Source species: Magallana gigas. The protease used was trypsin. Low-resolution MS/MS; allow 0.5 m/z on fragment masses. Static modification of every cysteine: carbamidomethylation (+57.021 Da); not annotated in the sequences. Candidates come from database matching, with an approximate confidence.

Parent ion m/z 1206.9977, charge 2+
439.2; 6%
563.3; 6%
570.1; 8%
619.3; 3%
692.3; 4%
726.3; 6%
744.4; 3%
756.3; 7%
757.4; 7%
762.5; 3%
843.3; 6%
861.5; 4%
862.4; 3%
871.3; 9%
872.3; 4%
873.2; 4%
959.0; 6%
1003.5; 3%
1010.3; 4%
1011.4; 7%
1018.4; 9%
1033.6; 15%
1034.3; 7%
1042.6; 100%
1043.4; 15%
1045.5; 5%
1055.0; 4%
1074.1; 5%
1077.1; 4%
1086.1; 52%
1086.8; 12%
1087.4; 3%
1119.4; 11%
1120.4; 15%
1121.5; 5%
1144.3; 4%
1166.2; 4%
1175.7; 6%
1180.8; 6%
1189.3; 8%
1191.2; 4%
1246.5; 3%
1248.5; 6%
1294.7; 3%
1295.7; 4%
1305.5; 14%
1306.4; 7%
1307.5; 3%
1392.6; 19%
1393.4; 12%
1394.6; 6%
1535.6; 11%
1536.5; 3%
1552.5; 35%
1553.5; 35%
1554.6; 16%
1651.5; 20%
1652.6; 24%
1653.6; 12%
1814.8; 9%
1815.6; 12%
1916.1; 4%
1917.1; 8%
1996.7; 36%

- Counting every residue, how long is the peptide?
  Residues: 21.

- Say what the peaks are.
  439.2 y3
570.1 y4
744.4 b7-H2O
756.3 y6
762.5 b7
843.3 b8-H2O
861.5 b8
871.3 y7
872.3 y7 M+1
1003.5 b9-H2O
1018.4 y8
1033.6 y18-H2O 2+
1042.6 y18 2+
1086.1 y19 2+
1119.4 y9
1248.5 y10
1294.7 b12
1305.5 y11
1306.4 y11 M+1
1392.6 y12
1393.4 y12 M+1
1535.6 y13-NH3
1536.5 y13-NH3 M+1
1552.5 y13
1553.5 y13 M+1
1651.5 y14
1652.6 y14 M+1
1814.8 y15
1815.6 a17

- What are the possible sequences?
  EISPATYVCSGETM(ox)DGEMYEK
ID confidence: 0.99
Alternative assignments: nothing close

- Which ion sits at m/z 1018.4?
  m/z 1018.4 represents y8, namely the last 8 residues (MDGEMYEK), charge 1+.

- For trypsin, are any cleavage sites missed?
  Missed sites: 0.

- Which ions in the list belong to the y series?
  y3, y4, y6, y7, y8, y9, y10, y11, y12, y13, y14, y15, y18 and y19.